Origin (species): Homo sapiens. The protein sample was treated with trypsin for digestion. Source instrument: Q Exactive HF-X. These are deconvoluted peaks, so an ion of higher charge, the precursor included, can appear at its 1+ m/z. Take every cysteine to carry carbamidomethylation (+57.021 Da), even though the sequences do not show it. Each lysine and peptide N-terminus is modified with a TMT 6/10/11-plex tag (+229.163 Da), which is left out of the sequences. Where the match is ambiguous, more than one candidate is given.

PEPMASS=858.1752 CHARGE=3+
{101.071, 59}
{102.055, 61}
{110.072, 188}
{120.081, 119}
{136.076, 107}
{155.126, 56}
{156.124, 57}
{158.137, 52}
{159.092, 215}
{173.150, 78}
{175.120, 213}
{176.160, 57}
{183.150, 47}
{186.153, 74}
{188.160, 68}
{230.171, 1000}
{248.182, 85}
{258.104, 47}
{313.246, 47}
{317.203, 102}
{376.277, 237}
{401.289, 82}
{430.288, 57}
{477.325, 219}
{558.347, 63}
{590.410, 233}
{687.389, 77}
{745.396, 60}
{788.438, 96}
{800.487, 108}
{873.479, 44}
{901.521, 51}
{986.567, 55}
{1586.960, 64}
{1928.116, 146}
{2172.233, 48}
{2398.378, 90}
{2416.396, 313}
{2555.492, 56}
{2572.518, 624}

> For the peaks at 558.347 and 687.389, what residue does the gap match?
The distance between the peaks is 129.042, which fits the residue mass of glutamate (E), 129.043.

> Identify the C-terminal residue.
It is arginine (R).

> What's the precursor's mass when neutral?
2571.504 Da, which is the difference m/z − 1.00728 multiplied by 3.

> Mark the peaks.
Q immonium	101.071
E immonium	102.055
y1	175.120
tag ion	230.171
b1	317.203
y3	401.289
b2	430.288
b3	558.347
b4	687.389
b5	788.438
y7	873.479
b6	901.521
y8	986.567
b10	1586.960
b15	2172.233
parent	2572.518

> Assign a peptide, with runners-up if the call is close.
- SLQETIQSLKLTNQELLR (confidence 99%)

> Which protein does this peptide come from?
Transmembrane protein 214 (TMEM214, Q6NUQ4), residues 435 to 452.

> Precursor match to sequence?
The error is +1.4 ppm, given a calculated m/z of 858.1740.